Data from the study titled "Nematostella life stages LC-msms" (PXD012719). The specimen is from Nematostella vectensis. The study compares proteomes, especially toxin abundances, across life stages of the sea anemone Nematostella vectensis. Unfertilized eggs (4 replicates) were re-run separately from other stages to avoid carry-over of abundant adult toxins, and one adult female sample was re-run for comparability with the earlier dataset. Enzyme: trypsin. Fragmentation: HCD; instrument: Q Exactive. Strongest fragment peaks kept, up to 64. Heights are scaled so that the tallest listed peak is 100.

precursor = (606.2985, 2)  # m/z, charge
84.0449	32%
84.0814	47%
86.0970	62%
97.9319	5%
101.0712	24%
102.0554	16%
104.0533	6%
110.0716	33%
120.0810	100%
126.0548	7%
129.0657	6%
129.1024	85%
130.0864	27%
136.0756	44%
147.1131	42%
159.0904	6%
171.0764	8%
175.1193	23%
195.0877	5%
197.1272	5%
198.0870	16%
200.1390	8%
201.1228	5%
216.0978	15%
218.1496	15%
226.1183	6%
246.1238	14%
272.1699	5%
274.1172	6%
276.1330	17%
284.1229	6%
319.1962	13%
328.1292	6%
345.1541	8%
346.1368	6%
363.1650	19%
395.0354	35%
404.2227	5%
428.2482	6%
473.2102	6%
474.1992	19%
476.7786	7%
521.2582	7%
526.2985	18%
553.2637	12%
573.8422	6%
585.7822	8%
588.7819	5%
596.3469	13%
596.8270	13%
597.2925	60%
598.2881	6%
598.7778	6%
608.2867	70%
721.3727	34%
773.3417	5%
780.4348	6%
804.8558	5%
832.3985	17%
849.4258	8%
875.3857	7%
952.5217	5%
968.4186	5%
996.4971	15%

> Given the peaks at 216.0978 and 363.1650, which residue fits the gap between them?
The spacing of 147.0672 matches phenylalanine (F), whose residue mass is 147.0684.

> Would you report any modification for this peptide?
No, there is none to report.

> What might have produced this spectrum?
1. QSFQISSDTAK	99%

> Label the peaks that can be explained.
147.1131 → y1
218.1496 → y2
319.1962 → y3
521.2582 → y5
608.2867 → y6
721.3727 → y7
849.4258 → y8
996.4971 → y9
216.0978 → b2
363.1650 → b3
129.1024 → y1-H2O
130.0864 → y1-NH3
200.1390 → y2-H2O
201.1228 → y2-NH3
832.3985 → y8-NH3
198.0870 → b2-H2O
345.1541 → b3-H2O
346.1368 → b3-NH3
473.2102 → b4-H2O
474.1992 → b4-NH3
875.3857 → b8-H2O
101.0712 → a1
597.2925 → precursor-H2O²⁺
276.1330 → internal-FQ
84.0449 → imm(Q-NH3)
84.0814 → imm(K-NH3)
86.0970 → imm(L/I)
120.0810 → imm(F)

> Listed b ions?
b2 and b3.

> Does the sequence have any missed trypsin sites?
It has none.

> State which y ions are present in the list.
y1, y2, y3, y5, y6, y7, y8 and y9.